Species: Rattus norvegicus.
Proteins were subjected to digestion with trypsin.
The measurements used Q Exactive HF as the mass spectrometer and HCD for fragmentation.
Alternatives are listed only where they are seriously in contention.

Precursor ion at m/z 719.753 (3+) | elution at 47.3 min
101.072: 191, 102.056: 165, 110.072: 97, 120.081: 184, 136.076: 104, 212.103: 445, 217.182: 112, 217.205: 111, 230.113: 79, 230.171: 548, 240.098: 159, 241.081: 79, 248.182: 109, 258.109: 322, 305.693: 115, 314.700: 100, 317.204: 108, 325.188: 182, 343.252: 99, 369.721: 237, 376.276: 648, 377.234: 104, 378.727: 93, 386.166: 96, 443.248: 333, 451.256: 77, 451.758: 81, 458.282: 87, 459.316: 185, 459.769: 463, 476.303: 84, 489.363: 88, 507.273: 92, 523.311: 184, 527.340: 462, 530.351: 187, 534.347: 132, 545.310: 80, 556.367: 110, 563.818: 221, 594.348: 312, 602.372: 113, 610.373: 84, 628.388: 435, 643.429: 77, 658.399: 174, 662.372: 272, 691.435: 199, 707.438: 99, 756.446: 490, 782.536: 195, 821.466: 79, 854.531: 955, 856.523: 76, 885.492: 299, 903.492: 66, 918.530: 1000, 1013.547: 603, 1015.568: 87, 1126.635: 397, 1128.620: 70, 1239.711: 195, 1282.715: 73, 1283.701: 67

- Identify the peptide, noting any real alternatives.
  [+229.1629]-SPLTQEQLIPNLAM[+15.9949]K[+229.1629]
Assignment confidence: firm

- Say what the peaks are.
  101.072 -> Q immonium; 102.056 -> E immonium; 212.103 -> int(PN); 230.113 -> int(TQ); 230.171 -> intact tag; 240.098 -> int(QE-18); 258.109 -> int(QE); 317.204 -> b1; 325.188 -> int(IPN); 376.276 -> y1; 386.166 -> int(QEQ); 451.256 -> y6-17^2+; 451.758 -> y6-17^2+ isotope; 459.316 -> y2-64; 459.769 -> y6^2+; 523.311 -> y2; 527.340 -> b3; 530.351 -> y3-64; 594.348 -> y3; 610.373 -> b4-18; 628.388 -> b4; 707.438 -> y4; 756.446 -> b5; 854.531 -> y6-64; 885.492 -> b6; 918.530 -> y6; 1013.547 -> b7; 1126.635 -> b8; 1239.711 -> b9

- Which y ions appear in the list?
  y1, y2, y3, y4 and y6.

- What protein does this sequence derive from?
  E3 ubiquitin-protein ligase CHIP (Stub1, A6HD62), residues 274 to 288.

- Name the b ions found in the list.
  b1, b3, b4, b5, b6, b7, b8 and b9.

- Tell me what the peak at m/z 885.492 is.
  m/z 885.492 is due to b6, that is, the first 6 residues (SPLTQE), charge 1+.